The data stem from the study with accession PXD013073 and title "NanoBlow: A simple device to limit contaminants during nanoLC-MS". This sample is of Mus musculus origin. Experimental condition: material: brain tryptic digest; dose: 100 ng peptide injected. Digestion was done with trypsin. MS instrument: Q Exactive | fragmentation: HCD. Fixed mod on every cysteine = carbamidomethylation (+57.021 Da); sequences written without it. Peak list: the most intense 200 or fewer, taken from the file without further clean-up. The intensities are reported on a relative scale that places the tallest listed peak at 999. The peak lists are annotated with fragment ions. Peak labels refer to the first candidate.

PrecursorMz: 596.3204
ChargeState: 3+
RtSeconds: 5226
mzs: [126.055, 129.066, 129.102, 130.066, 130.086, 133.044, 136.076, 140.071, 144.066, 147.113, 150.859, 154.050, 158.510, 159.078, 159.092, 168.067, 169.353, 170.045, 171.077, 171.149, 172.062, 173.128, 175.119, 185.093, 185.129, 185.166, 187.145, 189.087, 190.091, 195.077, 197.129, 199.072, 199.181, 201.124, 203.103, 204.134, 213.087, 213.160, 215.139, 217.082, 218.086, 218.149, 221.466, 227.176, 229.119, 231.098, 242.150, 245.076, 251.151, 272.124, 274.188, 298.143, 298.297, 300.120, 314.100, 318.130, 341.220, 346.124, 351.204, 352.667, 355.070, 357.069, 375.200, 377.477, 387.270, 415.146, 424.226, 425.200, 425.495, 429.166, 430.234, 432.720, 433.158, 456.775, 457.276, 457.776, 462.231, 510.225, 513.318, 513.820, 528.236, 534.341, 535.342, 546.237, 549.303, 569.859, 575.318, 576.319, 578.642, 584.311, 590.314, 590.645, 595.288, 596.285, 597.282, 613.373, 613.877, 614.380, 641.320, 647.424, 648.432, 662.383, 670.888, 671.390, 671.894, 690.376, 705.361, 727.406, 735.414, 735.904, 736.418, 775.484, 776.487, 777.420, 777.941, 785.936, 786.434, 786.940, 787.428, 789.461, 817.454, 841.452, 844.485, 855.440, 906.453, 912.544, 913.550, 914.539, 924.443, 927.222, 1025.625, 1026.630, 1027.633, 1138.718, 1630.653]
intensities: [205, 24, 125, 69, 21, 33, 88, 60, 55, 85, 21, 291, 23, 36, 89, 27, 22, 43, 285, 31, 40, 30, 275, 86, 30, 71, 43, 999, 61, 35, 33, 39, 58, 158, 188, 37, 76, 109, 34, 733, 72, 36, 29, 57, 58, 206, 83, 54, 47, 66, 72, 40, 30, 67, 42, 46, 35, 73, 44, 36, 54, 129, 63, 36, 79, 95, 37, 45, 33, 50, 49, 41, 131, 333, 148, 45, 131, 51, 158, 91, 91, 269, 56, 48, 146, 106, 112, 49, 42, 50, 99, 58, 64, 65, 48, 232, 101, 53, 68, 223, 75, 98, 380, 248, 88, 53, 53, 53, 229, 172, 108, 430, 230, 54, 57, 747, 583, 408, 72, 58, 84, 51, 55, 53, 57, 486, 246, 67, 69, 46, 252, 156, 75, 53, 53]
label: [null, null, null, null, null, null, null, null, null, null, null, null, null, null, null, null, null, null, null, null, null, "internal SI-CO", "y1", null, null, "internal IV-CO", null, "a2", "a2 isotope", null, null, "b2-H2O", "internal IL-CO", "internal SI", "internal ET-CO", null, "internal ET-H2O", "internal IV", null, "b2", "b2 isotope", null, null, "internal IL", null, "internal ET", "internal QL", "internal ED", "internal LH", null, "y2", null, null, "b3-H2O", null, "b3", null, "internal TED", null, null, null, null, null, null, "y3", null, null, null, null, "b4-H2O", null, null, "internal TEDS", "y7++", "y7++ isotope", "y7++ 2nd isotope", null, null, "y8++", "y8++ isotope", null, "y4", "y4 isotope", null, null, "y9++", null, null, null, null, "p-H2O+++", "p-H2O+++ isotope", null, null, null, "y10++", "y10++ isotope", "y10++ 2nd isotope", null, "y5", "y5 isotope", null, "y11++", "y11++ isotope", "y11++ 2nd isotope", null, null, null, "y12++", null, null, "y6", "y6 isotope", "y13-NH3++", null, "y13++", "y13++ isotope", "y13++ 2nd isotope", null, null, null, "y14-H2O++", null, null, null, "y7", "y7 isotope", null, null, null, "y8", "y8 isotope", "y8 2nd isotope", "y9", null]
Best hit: SETEDSILHQLFIVR
How sure: 99%
Modifications: none
Chemical formula: C79H127N21O26
Precursor mass error: +7.4 ppm
Bond coverage: 13 of 14
Protein: DCC-interacting protein 13-alpha (Appl1, Q8K3H0)
Taxon: Mus musculus
Order not shown by the fragments: S1-E2